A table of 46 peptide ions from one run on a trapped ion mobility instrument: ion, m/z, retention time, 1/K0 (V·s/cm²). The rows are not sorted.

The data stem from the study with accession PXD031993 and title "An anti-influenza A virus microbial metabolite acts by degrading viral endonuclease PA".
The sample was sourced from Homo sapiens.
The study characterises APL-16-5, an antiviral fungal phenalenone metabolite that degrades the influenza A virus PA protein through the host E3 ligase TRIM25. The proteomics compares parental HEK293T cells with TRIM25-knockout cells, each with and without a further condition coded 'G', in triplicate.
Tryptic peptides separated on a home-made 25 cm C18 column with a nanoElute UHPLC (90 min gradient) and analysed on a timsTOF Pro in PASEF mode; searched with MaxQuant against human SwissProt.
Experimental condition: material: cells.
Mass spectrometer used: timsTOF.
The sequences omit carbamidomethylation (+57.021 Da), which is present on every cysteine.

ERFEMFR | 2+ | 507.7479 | 32.1 min | 0.852
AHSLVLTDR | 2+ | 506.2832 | 17.2 min | 0.872
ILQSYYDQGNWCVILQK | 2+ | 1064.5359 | 70.5 min | 1.214
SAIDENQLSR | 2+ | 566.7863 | 17.7 min | 0.877
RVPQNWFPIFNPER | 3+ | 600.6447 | 70.1 min | 0.780
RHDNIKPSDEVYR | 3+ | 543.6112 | 8.7 min | 0.817
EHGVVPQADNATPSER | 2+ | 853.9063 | 14.4 min | 1.055
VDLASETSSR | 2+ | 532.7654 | 15.7 min | 0.865
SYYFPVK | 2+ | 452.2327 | 40.7 min | 0.840
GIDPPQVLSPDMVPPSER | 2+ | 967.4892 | 61.5 min | 1.142
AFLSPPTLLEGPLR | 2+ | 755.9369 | 80.1 min | 1.020
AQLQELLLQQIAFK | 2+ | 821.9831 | 82.7 min | 1.102
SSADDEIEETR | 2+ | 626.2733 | 13.0 min | 0.914
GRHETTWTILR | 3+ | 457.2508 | 28.8 min | 0.777
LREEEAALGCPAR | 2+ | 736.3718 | 17.8 min | 1.004
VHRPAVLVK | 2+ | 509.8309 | 9.7 min | 0.895
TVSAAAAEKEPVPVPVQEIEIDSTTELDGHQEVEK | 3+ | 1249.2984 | 62.8 min | 1.212
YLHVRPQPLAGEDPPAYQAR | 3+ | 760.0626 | 33.6 min | 0.935
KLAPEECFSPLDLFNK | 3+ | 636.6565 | 73.4 min | 0.845
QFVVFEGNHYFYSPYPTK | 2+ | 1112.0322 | 65.2 min | 1.264
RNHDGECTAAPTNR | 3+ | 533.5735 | 6.8 min | 0.797
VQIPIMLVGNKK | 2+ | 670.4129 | 54.1 min | 1.007
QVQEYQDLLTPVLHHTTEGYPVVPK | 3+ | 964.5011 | 65.9 min | 1.055
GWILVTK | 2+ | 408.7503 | 48.4 min | 0.767
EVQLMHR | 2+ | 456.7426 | 14.0 min | 0.806
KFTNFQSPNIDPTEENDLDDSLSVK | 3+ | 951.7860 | 57.5 min | 1.015
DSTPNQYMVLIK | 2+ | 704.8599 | 58.1 min | 0.998
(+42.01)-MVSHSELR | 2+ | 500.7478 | 22.8 min | 0.872
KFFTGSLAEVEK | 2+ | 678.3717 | 39.9 min | 0.993
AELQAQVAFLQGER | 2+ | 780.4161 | 55.2 min | 1.044
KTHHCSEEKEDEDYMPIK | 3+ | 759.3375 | 12.7 min | 0.982
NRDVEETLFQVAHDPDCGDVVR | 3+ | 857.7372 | 54.5 min | 0.994
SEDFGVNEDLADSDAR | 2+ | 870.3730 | 40.2 min | 1.104
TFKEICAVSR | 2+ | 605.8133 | 20.9 min | 0.925
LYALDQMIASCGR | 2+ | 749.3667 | 61.2 min | 1.037
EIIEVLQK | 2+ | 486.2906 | 41.1 min | 0.832
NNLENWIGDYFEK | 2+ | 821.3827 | 79.3 min | 1.058
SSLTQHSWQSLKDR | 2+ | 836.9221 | 21.9 min | 1.119
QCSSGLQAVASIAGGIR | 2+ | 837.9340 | 62.2 min | 1.084
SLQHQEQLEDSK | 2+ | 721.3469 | 8.8 min | 1.006
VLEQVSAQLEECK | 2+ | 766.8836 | 38.6 min | 1.035
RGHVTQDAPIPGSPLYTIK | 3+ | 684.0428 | 40.3 min | 0.872
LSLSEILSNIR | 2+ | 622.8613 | 83.5 min | 0.912
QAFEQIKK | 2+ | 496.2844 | 10.7 min | 0.835
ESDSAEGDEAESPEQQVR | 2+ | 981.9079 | 14.6 min | 1.094
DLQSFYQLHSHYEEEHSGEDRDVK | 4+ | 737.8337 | 34.5 min | 0.952